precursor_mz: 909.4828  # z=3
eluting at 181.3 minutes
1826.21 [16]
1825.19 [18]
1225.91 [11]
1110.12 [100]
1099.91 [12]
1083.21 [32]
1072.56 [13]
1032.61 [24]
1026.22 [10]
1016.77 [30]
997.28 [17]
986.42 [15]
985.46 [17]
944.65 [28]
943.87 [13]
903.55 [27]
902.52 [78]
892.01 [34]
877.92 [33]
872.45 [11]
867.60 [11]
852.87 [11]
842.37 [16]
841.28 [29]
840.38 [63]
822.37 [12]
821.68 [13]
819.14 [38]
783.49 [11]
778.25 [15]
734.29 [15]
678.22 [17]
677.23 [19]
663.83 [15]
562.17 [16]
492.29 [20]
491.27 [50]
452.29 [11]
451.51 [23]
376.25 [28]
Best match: DMGLLFYPPSVSFSLVAPAATADK(tmt)
Estimated confidence: 0.90
Next best: none
PTMs: a TMT 6/10/11-plex tag on K24
Theoretical neutral mass: 2725.4240 Da
Error: +0.9 ppm
Bond coverage: 10 of 23
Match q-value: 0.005
Protein: Nodal modulator 3 (PAPYR_3891, A0ABQ8UQM5)
Taxon: Paratrimastix pyriformis
Matched peaks: 902.52 y7 | 840.38 b7 | 491.27 y2 | 819.14 b15-H2O++ | 877.92 b16++ | 1083.21 b21++ | 1016.77 y18-H2O++ | 841.28 b7 isotope | 376.25 y1 | 903.55 y7 isotope | 1032.61 b20++ | 492.29 y2 isotope | 677.23 b6 | 997.28 b19++ | 562.17 y3 | 734.29 y5 | 1072.56 y9 | 943.87 y17++ | 822.37 b7-H2O

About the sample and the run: The sample material stems from Paratrimastix pyriformis. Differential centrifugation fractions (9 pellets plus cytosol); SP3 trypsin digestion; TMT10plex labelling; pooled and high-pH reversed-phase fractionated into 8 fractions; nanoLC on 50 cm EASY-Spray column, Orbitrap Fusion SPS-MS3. The protein sample was treated with trypsin for digestion. Fragmentation: CID; instrument: Orbitrap Fusion. Fragment m/z values are accurate only to about 0.5.